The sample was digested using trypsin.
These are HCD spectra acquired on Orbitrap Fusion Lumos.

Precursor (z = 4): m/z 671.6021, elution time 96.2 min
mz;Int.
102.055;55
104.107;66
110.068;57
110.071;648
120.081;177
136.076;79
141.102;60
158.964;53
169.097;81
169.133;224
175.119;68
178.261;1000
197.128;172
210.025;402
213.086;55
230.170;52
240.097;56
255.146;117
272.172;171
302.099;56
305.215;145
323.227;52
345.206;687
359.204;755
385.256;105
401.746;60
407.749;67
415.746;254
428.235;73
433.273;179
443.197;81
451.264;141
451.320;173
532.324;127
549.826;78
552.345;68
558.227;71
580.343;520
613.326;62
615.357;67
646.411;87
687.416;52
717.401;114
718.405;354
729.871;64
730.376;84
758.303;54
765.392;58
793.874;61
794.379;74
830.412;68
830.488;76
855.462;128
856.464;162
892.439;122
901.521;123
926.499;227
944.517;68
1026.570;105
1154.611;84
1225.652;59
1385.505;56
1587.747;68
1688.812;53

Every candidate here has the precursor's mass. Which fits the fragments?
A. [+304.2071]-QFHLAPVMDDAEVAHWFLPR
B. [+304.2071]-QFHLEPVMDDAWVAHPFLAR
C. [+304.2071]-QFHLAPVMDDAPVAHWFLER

Choose A, [+304.2071]-QFHLAPVMDDAEVAHWFLPR. Count the b and y ions that match: 22 for A, 9 for B and 15 for C.

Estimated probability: 0.99
What each peak is:
175.12 y1
272.17 y2
385.26 y3
532.32 y4
718.41 y5
855.46 y6
428.24 y6 2+
926.50 y7
1154.61 y9
1225.65 y10
613.33 y10 2+
793.87 y13 2+
433.27 b1
580.34 b2
717.40 b3
359.20 b3 2+
830.49 b4
415.75 b4 2+
901.52 b5
451.26 b5 2+
729.87 b10 2+
765.39 b11 2+
255.15 y2-NH3
552.35 a2
141.10 AP-CO internal
169.10 AP internal
169.13 PV-CO internal
197.13 PV internal
302.10 DDA internal
443.20 PVMD internal
558.23 PVMDD internal
102.06 imm. E
110.07 imm. H
120.08 imm. F
305.22 intact tag
730.38 b10 2+ M+1
794.38 y13 2+ M+1